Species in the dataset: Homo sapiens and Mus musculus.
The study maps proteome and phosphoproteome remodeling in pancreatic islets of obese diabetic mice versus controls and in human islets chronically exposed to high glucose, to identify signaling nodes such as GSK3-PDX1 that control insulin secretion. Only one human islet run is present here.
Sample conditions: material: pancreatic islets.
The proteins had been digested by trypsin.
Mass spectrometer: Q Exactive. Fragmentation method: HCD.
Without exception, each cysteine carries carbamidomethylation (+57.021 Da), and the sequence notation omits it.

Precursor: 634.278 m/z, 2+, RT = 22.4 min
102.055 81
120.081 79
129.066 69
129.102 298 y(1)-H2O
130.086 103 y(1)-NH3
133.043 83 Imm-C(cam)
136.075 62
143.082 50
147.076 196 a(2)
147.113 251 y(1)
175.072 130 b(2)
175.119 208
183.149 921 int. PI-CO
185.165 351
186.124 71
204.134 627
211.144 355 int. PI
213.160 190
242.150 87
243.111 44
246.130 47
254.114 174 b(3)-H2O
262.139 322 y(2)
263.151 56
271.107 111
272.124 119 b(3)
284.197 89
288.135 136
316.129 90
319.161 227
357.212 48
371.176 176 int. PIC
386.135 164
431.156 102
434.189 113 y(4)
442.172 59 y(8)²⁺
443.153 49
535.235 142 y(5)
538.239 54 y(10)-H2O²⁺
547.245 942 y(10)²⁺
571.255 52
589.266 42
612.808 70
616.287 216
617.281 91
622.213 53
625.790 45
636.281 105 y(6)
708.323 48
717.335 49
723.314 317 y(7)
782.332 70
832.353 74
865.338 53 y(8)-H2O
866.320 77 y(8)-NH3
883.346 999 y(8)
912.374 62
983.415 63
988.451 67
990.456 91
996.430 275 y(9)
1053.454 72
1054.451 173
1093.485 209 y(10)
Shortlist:
1. SSPICSTTGDDK	secure, 99%
Elemental formula: C49H82N14O23S
Calculated mass: 1266.5398 Da
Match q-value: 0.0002
Organism: Homo sapiens
Observed mass: 1266.541 Da